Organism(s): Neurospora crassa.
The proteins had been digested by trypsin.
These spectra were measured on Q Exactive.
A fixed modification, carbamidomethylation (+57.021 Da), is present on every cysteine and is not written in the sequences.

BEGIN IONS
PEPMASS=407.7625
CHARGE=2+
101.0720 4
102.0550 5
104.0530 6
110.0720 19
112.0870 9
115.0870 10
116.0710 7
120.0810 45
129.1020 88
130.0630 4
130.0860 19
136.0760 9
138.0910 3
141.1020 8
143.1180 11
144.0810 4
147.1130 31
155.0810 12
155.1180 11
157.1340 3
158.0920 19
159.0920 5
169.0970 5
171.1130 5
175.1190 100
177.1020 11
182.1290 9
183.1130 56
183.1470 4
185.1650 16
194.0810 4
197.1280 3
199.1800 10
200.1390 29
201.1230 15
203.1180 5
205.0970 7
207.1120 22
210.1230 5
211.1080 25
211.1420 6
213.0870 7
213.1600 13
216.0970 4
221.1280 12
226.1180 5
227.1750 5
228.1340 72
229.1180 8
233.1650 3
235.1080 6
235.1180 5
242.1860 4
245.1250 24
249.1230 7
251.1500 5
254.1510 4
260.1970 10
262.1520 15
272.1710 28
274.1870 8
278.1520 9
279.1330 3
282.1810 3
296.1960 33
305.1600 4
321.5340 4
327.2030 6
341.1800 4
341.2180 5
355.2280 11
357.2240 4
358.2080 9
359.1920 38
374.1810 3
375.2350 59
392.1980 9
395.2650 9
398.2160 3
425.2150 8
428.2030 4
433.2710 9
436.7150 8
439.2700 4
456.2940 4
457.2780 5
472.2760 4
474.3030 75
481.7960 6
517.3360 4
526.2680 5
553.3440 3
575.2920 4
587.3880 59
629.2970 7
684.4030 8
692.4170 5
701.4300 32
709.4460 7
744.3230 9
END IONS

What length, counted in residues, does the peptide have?
It has 7 residues.

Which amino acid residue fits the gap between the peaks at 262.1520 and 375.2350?
The spacing comes out at 113.0830. That corresponds to leucine or isoleucine (L/I), residue mass 113.0841.

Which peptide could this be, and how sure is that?
LNIVISR (prob. 99%)

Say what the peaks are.
- y1, 175.12
- y2, 262.15
- y3, 375.24
- y4, 474.30
- y5, 587.39
- y6, 701.43
- b2, 228.13
- b3, 341.22
- y1-NH3, 158.09
- y2-NH3, 245.13
- y3-H2O, 357.22
- y3-NH3, 358.21
- y4-H2O, 456.29
- y4-NH3, 457.28
- y6-NH3, 684.40
- b2-H2O, 210.12
- b2-NH3, 211.11
- a2, 200.14
- internal NIV, 327.20
- imm. R-NH3, 112.09

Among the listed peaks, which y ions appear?
y1, y2, y3, y4, y5 and y6.

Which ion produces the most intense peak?
The peak at m/z 175.1190 is the ion y1, which here means the last residue (R), charge 1+.

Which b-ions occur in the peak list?
b2 and b3.

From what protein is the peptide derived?
Dihydrofolate reductase (NCU16651, U9W889), residues 81 to 87.